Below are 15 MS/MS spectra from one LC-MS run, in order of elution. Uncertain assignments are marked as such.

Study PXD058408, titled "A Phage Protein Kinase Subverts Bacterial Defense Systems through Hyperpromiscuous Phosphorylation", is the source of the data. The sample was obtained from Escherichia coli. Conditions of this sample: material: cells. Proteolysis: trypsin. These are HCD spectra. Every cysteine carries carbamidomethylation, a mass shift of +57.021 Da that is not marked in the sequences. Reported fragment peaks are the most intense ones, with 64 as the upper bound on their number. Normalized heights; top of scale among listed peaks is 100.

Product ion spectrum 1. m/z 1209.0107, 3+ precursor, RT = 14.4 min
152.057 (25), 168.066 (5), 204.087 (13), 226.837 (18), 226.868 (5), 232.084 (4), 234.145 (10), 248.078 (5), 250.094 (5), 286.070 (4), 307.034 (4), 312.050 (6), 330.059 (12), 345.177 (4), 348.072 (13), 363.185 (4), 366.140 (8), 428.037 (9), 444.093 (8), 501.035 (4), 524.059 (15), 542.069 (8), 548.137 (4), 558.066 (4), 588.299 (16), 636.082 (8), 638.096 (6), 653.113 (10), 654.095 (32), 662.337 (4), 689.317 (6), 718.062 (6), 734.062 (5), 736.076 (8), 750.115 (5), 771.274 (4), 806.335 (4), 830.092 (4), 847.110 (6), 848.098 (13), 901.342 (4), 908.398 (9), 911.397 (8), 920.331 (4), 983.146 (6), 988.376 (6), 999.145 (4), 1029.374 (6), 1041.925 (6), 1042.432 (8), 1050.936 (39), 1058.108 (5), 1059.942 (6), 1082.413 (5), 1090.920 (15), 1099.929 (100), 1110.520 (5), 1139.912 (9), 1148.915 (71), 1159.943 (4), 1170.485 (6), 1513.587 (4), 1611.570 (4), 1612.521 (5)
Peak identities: -
Rank 1: unknown
Precursor neutral mass: 3624.010 Da

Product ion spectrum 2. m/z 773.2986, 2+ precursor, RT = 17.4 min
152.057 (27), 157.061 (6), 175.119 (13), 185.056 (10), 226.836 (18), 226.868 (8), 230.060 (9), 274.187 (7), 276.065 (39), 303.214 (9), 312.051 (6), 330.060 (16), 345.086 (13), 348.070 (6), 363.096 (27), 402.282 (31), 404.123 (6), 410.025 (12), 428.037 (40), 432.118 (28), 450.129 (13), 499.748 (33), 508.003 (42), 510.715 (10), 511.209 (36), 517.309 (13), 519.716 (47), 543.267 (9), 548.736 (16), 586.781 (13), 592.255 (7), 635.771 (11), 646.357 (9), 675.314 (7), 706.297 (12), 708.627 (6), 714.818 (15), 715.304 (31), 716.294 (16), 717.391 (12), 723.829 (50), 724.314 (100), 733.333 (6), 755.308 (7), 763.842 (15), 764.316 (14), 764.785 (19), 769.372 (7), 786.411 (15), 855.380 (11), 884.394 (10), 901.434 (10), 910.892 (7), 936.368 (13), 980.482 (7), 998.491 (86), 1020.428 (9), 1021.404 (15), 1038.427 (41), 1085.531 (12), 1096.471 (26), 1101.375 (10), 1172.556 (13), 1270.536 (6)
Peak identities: y2 at 303.21, y3 at 402.28, y4 at 517.31, y5 at 646.36, y6 at 717.39, y7 at 884.39, y9 at 1096.47, y9++ at 548.74, y10++ at 592.26, y11 at 1270.54, y11++ at 635.77, b2 at 276.07, b3 at 363.10, b4 at 450.13, y7-H3PO4 at 786.41, y8-H3PO4 at 901.43, y9-H3PO4 at 998.49, y9-H3PO4++ at 499.75, y10-H3PO4 at 1085.53, y10-H3PO4++ at 543.27, y11-H3PO4 at 1172.56, y11-H3PO4++ at 586.78, b3-H2O at 345.09, b4-H2O at 432.12, parent-H3PO4++ at 724.31, parent-NH3++ at 764.79
Rank 1: CDSSPDS[+79.9663]AEDVRK
How sure: 0.99
Formula: C56H93N18O29PS | Cleavages seen: 9 of 12 | Taxon: Bos taurus | Precursor neutral mass: 1544.583 Da

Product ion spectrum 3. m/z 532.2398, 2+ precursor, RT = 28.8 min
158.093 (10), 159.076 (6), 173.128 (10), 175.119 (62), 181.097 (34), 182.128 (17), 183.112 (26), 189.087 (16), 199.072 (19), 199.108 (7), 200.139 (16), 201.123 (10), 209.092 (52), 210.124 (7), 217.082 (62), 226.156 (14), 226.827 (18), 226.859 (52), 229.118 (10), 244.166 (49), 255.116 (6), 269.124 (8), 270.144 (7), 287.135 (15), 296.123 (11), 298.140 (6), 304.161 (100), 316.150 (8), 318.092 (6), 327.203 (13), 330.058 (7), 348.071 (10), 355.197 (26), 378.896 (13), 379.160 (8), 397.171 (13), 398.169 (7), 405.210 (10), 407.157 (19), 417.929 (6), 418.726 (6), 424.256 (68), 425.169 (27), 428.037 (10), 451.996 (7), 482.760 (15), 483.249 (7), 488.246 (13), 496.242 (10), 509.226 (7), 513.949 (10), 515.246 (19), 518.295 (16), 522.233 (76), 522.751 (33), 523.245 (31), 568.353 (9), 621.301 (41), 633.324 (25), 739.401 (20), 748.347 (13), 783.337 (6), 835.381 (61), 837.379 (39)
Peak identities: -
Rank 1: no reliable match
Precursor neutral mass: 1062.465 Da

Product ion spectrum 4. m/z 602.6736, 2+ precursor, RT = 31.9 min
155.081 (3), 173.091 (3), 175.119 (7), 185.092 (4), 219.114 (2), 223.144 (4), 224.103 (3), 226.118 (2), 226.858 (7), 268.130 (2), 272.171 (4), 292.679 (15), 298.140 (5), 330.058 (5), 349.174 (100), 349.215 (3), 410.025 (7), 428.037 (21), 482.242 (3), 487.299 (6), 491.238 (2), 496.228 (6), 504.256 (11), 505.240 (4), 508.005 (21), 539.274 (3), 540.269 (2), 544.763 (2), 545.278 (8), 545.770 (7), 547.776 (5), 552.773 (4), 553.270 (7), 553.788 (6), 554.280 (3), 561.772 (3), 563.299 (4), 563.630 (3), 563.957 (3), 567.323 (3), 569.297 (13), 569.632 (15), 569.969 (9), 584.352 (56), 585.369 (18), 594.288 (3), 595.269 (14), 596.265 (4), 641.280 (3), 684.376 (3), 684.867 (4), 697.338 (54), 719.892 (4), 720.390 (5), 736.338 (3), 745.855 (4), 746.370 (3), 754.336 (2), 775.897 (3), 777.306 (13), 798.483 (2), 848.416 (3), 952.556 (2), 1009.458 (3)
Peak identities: -
Rank 1: not identified
Precursor neutral mass: 1203.333 Da

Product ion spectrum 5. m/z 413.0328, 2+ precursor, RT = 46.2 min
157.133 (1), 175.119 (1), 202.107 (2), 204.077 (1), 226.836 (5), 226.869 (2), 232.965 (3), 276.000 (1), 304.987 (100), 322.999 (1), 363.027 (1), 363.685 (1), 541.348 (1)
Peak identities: -
Rank 1: unassigned
Precursor neutral mass: 824.051 Da

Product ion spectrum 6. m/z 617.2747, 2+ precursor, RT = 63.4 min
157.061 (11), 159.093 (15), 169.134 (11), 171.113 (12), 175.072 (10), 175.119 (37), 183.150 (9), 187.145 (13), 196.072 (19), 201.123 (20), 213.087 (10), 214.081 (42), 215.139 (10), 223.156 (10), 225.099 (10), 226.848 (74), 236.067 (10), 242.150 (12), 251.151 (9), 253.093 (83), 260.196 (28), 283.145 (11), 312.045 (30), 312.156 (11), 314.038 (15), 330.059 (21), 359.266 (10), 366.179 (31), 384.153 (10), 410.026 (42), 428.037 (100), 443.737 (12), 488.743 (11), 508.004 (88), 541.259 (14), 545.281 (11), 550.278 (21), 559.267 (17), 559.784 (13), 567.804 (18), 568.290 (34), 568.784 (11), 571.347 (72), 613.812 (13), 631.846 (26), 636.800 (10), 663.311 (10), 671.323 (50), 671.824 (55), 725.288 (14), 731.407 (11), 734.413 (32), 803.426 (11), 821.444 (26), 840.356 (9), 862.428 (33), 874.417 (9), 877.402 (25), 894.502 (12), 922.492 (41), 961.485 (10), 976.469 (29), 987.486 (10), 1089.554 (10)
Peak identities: y2 at 260.20, y3 at 359.27, y5 at 571.35, y6 at 734.41, y7 at 821.44, y8 at 922.49, y7-H2O at 803.43, b2-H3PO4 at 157.06, b3-H3PO4 at 214.08, parent-H3PO4++ at 568.29, int PDV at 312.16
Rank 1: S[+79.9663]SGTSYPDVLK
How sure: 0.50
Also possible: SS[+79.9663]GTSYPDVLK (prob. 0.35)
The site of the modification is ambiguous.
Taxon: Bos taurus | Precursor neutral mass: 1232.535 Da

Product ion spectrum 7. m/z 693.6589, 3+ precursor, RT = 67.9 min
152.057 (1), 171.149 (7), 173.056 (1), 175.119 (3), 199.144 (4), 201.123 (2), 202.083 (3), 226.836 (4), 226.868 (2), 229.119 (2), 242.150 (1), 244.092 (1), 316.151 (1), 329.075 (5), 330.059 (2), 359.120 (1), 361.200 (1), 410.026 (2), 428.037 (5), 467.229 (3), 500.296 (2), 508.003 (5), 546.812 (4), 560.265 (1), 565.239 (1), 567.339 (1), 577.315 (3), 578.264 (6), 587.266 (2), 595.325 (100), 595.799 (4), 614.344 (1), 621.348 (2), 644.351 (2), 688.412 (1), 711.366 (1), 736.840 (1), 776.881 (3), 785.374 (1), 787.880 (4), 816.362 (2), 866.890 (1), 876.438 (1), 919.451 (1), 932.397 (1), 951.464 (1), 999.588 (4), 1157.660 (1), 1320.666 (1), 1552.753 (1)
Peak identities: -
Rank 1: unassigned
Precursor neutral mass: 2077.955 Da

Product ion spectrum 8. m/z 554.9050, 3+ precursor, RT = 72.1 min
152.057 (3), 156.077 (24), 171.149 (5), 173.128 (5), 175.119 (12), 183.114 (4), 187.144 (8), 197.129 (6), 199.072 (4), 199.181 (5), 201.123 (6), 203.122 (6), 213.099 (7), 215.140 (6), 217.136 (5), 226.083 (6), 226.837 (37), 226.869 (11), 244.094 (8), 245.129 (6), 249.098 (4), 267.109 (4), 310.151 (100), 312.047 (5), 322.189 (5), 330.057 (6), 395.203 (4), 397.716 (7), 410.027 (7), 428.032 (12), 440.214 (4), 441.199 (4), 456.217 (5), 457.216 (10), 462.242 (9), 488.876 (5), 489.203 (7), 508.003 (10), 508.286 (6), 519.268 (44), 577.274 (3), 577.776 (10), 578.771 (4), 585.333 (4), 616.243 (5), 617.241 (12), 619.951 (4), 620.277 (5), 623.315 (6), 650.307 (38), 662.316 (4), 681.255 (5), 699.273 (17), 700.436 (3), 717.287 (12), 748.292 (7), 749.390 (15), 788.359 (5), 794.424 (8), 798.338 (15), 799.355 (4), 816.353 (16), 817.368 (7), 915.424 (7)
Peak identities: y1 at 175.12, y2 at 322.19, y5 at 617.24, y6 at 748.29, b2 at 267.11, b5 at 616.24, b6 at 717.29, b7 at 816.35, b8 at 915.42, y4-H3PO4 at 462.24, y5-H3PO4 at 519.27, y6-H3PO4 at 650.31, y7-H3PO4 at 749.39, b2-H2O at 249.10, b6-H2O at 699.27, b7-H2O at 798.34, a7 at 788.36
Rank 1: EHGYETVVMGAS[+79.9663]FR
How sure: 0.99
Formula: C69H104N19O25PS | Cleavages seen: 8 of 13 | Taxon: Escherichia coli | Precursor neutral mass: 1661.693 Da

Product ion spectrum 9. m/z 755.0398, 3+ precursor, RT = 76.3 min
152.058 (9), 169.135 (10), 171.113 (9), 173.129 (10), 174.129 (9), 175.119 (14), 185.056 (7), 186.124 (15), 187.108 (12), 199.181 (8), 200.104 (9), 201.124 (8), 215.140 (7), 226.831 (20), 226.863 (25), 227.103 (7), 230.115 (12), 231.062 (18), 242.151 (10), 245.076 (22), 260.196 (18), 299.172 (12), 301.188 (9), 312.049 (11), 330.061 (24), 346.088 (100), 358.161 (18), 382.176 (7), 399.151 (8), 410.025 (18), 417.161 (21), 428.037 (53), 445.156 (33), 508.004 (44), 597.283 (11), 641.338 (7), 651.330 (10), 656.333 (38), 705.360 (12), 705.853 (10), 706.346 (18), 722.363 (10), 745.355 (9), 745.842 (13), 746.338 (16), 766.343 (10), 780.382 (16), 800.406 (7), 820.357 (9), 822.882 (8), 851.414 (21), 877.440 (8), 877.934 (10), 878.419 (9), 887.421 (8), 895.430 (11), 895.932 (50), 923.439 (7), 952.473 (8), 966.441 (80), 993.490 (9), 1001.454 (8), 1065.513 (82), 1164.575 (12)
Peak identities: -
Rank 1: none found
Precursor neutral mass: 2262.098 Da
Some peaks fit a peptide that may have been co-isolated: DDDVVDAEFEEVK/2 at m/z 755.34, with b2 at 231.06, b3 at 346.09, b4 at 445.16, y6 at 780.38, y7 at 851.41, y8 at 966.44, y9 at 1065.51, y10 at 1164.58

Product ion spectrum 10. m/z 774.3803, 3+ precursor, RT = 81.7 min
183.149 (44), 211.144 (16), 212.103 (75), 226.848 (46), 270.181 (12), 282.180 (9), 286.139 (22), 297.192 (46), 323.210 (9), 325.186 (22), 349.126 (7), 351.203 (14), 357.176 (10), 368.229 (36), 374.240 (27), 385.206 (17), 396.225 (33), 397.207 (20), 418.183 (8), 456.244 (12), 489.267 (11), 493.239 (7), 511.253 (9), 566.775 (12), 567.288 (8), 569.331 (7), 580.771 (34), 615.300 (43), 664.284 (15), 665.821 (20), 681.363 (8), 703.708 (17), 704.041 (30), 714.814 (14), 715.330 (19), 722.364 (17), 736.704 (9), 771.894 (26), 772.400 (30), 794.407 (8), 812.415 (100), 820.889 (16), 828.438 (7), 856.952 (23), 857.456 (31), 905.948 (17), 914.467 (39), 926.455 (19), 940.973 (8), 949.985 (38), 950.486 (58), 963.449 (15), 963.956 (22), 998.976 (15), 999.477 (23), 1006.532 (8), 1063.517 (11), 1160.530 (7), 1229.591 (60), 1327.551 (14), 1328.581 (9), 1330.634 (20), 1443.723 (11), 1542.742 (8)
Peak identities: y4 at 374.24, y5 at 489.27, y8 at 812.42, y9 at 926.46, y10 at 1063.52, y12 at 1327.55, y12++ at 664.28, y13++ at 714.81, y15++ at 820.89, y17++ at 905.95, y18++ at 963.45, y19++ at 998.98, b3 at 212.10, b4 at 325.19, b5 at 396.23, b6 at 511.25, b8 at 681.36, y8-H2O at 794.41, y11-H3PO4++ at 566.78, y12-H3PO4 at 1229.59, y12-H3PO4++ at 615.30, y13-H3PO4 at 1330.63, y13-H3PO4++ at 665.82, y14-H3PO4 at 1443.72, y14-H3PO4++ at 722.36, y15-H3PO4++ at 771.89, y16-H3PO4++ at 828.44, y17-H3PO4++ at 856.95, y18-H3PO4++ at 914.47, y19-H3PO4++ at 949.99, y20-H3PO4++ at 1006.53, b6-H2O at 493.24, a4 at 297.19, a5 at 368.23, int PL-CO at 183.15, int PL at 211.14, int GIV at 270.18, int PLA at 282.18, int DGI at 286.14, int LADG at 357.18, int DGIV at 385.21, int PLAD at 397.21, y15-H3PO4++ isotope at 772.40, y17-H3PO4++ isotope at 857.46, y19-H3PO4++ isotope at 950.49, y18++ isotope at 963.96, y19++ isotope at 999.48
Rank 1: GGPLADGIVITPS[+79.9663]HNPPEDGGIK
How sure: 0.99
Formula: C98H158N27O36P | Cleavages seen: 12 of 22 | Taxon: Escherichia coli | Precursor neutral mass: 2320.119 Da

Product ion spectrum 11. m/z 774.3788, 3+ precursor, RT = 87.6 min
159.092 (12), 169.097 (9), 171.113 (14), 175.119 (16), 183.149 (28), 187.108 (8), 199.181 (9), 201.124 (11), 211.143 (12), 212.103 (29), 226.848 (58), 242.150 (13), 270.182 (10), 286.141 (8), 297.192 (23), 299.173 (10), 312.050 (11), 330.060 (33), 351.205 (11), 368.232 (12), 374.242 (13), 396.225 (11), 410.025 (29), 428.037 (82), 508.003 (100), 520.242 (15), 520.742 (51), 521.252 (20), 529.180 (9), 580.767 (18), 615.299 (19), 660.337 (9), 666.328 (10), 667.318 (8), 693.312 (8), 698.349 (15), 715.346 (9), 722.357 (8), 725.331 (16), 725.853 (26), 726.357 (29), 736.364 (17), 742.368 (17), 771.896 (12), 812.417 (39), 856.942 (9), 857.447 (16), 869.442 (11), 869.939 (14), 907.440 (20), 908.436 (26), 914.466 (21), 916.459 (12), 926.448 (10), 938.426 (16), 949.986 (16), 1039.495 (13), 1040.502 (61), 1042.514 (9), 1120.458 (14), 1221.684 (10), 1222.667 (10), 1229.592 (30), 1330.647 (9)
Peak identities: y4 at 374.24, y8 at 812.42, y9 at 926.45, y21+++ at 736.36, b3 at 212.10, b5 at 396.23, b14++ at 698.35, y9-H2O at 908.44, y12-H3PO4 at 1229.59, y12-H3PO4++ at 615.30, y13-H3PO4 at 1330.65, y14-H3PO4++ at 722.36, y15-H3PO4++ at 771.90, y17-H3PO4++ at 856.94, y18-H3PO4++ at 914.47, y19-H3PO4++ at 949.99, a5 at 368.23, int GIV at 270.18, int DGI at 286.14, y17-H3PO4++ isotope at 857.45
Rank 1: GGPLADGIVITPS[+79.9663]HNPPEDGGIK
How sure: 0.95
Formula: C98H158N27O36P | Cleavages seen: 6 of 22 | Taxon: Escherichia coli | Precursor neutral mass: 2320.115 Da

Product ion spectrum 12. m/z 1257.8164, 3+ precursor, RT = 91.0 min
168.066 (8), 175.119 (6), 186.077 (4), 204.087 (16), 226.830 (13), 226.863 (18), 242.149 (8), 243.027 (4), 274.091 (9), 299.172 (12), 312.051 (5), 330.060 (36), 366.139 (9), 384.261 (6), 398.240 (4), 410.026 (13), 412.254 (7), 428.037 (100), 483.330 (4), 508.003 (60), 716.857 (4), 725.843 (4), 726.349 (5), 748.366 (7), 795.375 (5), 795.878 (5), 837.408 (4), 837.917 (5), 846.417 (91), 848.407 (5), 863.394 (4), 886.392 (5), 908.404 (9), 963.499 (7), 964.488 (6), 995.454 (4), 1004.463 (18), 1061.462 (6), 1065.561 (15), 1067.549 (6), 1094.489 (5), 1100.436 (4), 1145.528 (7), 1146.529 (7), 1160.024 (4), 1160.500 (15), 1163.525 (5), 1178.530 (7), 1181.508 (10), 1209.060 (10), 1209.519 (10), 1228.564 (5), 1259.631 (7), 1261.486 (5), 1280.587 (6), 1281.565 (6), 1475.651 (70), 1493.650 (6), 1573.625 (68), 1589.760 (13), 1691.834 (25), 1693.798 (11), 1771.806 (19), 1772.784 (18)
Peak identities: -
Rank 1: unknown
Precursor neutral mass: 3770.427 Da

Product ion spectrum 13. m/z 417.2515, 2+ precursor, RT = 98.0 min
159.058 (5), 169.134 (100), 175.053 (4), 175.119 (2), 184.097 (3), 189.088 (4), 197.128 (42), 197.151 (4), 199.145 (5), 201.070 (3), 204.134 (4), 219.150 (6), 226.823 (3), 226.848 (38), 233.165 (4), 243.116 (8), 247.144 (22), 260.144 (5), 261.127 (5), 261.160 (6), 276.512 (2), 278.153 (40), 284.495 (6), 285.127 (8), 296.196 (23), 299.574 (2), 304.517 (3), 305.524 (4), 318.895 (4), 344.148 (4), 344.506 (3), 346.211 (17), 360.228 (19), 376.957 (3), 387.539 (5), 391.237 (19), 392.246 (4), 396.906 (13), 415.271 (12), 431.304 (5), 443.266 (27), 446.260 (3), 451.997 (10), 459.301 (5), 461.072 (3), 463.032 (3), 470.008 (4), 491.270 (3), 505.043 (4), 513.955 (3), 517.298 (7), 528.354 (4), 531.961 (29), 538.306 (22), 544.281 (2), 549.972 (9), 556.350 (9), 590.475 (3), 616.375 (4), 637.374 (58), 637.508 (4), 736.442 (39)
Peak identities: -
Rank 1: no peptide assigned
Precursor neutral mass: 832.488 Da

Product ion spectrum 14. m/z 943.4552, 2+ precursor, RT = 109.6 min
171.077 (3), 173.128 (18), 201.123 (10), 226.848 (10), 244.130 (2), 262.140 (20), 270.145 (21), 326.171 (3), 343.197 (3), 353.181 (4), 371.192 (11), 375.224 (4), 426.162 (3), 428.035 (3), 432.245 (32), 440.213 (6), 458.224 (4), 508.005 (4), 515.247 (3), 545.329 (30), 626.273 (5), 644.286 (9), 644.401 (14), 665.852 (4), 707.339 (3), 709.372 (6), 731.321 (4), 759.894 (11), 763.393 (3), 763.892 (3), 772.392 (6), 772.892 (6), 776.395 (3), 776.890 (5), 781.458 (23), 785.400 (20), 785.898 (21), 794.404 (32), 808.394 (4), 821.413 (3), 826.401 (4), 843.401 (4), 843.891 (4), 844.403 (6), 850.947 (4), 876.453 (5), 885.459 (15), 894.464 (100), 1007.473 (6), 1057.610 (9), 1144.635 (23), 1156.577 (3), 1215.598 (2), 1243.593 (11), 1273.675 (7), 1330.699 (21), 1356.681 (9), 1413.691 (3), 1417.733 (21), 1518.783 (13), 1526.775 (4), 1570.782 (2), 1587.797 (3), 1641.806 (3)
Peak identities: y2 at 262.14, y3 at 375.22, y12 at 1413.69, y15++ at 843.89, b10 at 843.40, b13++ at 626.27, y2-H2O at 244.13, b16-H3PO4 at 1526.78, b16-H3PO4++ at 763.89, b17-H3PO4 at 1641.81, b17-H3PO4++ at 821.41, parent-H3PO4++ at 894.46, int DAAI at 371.19
Rank 1: AGAGTDAAIDS[+79.9663]LKPYLDK
How sure: 0.40
Precursor neutral mass: 1884.896 Da

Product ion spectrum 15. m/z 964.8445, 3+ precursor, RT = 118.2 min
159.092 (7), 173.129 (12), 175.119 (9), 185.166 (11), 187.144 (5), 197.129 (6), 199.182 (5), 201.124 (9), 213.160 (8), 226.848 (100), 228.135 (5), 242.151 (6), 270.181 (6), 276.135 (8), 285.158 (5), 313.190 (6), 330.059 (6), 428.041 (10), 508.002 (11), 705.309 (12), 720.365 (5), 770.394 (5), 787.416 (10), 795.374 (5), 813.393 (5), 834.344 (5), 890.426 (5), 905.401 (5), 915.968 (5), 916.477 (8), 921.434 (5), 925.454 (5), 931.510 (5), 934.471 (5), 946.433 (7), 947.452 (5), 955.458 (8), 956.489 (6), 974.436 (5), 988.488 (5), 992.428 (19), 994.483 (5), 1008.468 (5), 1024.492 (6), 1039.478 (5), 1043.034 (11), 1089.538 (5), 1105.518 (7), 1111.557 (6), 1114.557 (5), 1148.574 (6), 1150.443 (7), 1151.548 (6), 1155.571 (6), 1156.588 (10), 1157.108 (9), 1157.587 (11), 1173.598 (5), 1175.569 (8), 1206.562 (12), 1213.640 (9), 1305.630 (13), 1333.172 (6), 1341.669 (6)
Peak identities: y6 at 705.31, y7 at 834.34, y8 at 905.40, y9 at 992.43, y10 at 1105.52, y11 at 1206.56, y12 at 1305.63, b2 at 201.12, a2 at 173.13
Rank 1: SLFKLQTLGLTQGTVVTISAEGEDEQK
How sure: 0.90
Formula: C126H210N32O45 | Cleavages seen: 8 of 26 | Taxon: Escherichia coli | Precursor neutral mass: 2891.512 Da